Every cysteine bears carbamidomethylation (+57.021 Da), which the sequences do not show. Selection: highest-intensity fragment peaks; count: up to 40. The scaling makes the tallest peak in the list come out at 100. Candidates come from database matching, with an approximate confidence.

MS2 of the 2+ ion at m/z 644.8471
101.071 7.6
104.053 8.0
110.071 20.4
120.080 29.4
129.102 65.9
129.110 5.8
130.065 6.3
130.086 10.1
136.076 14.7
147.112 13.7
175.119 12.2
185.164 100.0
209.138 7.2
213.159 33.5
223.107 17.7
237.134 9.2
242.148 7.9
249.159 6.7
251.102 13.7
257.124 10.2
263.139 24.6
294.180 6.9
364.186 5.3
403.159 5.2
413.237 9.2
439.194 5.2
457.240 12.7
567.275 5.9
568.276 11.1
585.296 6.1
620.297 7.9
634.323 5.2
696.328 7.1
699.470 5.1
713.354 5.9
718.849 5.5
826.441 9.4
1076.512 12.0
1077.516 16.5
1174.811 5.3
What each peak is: 101.071 immonium Q, 120.080 immonium F, 129.102 y(1)-H2O, 130.086 y(1)-NH3, 136.076 immonium Y, 147.112 y(1), 185.164 a(2), 213.159 b(2), 223.107 int(SY-CO), 242.148 int(IQ), 251.102 int(SY), 257.124 int(QQ), 294.180 y(2), 364.186 int(SYI), 439.194 int(QYF), 457.240 y(3), 568.276 y(4)-NH3, 585.296 y(4), 696.328 y(5)-NH3, 713.354 y(5), 826.441 y(6)
Top candidate: IVSYIQQYFK, probability 0.99
Formula: C63H93N13O16; Precursor mass error: -5.2 ppm; Intensity explained: 69%; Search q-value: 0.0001; Order not fixed by the main ion series: I1-V2, S3-Y4

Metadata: Organism: Nitrospira moscoviensis. Conditions of this sample: run type: fraction series; strain: M-1; genome: NZ_CP011801.1; material: cells; medium: NOB mineral salts medium with nitrite; setting: membrane bioreactor, steady state; extract: soluble protein fraction, high pH reversed-phase fractionated; fraction: high pH fraction 7. The protein sample was treated with trypsin for digestion. Analysis was carried out on Q Exactive.